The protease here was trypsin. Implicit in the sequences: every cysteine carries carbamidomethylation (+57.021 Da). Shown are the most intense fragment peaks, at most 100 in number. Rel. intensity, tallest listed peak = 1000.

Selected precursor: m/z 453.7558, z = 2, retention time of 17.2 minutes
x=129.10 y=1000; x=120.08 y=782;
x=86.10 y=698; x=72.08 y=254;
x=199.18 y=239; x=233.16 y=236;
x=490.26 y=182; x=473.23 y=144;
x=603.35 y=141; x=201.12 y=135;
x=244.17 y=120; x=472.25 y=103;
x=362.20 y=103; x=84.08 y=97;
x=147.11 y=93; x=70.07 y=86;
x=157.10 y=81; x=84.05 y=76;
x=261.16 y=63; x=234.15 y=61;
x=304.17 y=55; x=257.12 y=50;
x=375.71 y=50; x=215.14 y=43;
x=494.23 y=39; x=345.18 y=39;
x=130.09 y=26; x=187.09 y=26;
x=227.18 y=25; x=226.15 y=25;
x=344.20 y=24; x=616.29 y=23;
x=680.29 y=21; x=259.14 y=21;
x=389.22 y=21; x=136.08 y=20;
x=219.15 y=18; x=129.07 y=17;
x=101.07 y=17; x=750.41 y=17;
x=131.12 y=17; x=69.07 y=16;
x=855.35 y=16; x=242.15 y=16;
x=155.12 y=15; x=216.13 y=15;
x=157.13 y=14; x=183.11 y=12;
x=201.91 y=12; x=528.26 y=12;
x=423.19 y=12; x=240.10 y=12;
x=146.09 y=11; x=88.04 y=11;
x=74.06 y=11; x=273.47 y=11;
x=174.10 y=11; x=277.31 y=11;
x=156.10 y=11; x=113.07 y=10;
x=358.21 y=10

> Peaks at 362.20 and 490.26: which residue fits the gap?
A difference of 128.06 is observed; it matches glutamine (Q), residue mass 128.06.

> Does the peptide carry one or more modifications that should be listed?
No, none.

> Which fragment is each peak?
147.11 is y1 +K; 234.15 is y2 +S; 362.20 is y3 +Q; 490.26 is y4 +Q; 603.35 is y5 +L; 750.41 is y6 +F; 375.71 is y6^2+; 157.10 is b2 +GV; 304.17 is b3 +F; 130.09 is y1-NH3; 216.13 is y2-H2O; 344.20 is y3-H2O; 345.18 is y3-NH3; 472.25 is y4-H2O; 473.23 is y4-NH3; 129.10 is a2; 233.16 is int FL-CO; 242.15 is int LQ; 257.12 is int QQ; 261.16 is int FL; 389.22 is int FLQ; 72.08 is imm V; 84.05 is imm Q-NH3; 84.08 is imm K-NH3; 86.10 is imm L/I; 101.07 is imm Q; 120.08 is imm F

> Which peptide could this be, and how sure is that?
GVFLQQSK (prob. 0.99)

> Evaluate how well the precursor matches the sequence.
m/z (calc) = 453.7558; error = 0.0 ppm.

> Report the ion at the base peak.
m/z 129.10 is labelled a2, which refers to the first 2 residues (GV), charge 1+, minus CO.

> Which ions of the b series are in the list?
b2 and b3.